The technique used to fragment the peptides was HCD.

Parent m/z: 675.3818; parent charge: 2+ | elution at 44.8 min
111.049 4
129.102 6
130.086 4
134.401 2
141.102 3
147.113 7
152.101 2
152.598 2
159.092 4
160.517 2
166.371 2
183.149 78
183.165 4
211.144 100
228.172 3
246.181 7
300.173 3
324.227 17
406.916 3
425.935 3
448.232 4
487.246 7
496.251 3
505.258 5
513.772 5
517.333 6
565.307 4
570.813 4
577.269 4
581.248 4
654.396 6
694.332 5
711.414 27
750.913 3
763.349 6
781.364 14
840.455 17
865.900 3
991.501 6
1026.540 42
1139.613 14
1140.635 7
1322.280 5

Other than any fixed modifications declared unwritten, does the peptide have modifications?
No, there is none to report.

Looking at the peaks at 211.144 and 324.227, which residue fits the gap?
The distance between the peaks is 113.083, which fits the residue mass of leucine or isoleucine (L/I), 113.084.

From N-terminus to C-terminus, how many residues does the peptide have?
Peptide length = 12 residues.

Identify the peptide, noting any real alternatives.
PLIWEGHASIVK (0.99)

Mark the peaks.
b2 = 211.144, a2 = 183.149, y9 = 1026.540, y7 = 711.414, b3 = 324.227, y8 = 840.455, y10 = 1139.613, y1 = 147.113, b9-H2O^2 = 487.246, y2 = 246.181, y1-H2O = 129.102, y5 = 517.333, y6 = 654.396, b9 = 991.501, y9^2 = 513.772, y9-NH3^2 = 505.258, y1-NH3 = 130.086, imm. W = 159.092, b9^2 = 496.251, int. IW = 300.173, y2-H2O = 228.172

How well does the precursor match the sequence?
Against the calculated m/z of 675.3824, the error is -0.9 ppm.

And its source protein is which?
L-serine dehydratase/L-threonine deaminase (SDS, P20132), residues 139 to 150.

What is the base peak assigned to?
m/z 211.144 is b2: the first 2 residues (PL), charge 1+.